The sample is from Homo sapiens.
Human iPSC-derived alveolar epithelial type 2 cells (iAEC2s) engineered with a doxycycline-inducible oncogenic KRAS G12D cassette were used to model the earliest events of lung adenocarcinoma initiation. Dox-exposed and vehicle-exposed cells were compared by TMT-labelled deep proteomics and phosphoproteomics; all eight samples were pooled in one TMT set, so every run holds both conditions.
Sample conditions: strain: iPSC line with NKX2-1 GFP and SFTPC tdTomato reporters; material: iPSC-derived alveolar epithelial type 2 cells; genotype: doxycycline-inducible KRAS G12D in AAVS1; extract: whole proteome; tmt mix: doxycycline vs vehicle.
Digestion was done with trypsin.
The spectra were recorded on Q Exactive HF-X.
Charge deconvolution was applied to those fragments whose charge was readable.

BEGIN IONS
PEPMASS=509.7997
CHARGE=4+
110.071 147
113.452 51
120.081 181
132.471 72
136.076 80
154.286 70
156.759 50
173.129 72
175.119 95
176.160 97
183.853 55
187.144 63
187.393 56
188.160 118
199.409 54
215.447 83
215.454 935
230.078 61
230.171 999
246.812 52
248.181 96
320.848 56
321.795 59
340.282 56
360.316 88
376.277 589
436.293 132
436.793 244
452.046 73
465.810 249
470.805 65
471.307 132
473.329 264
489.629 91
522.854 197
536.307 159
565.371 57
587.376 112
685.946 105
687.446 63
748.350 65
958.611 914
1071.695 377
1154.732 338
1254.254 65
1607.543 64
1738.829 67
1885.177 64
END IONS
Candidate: (tmt)-GK(tmt)INSITVDNC(cam)K(tmt)
Confidence in the match: 0.90
Modifications: a TMT 6/10/11-plex tag on the N-terminus, a TMT 6/10/11-plex tag on K2, carbamidomethylation on C11 and a TMT 6/10/11-plex tag on K12 | Chemical formula: C79[13C]12H157N20[15N]3O26S | Explained intensity: 44% | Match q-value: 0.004 | From protein: Adenylyl cyclase-associated protein 1 (CAP1, Q01518) | Neutral mass: 2035.170 Da | Residues whose order the peaks leave open: G1-N4, T7-N10
Peak assignments:
* 230.171 = intact tag
* 376.277 = y1+
* 436.293 = b4++
* 470.805 = b5-H2O++
* 536.307 = y2+
* 748.350 = y4-NH3+
* 958.611 = b5+
* 1071.695 = b6+
* 1154.732 = b7-H2O+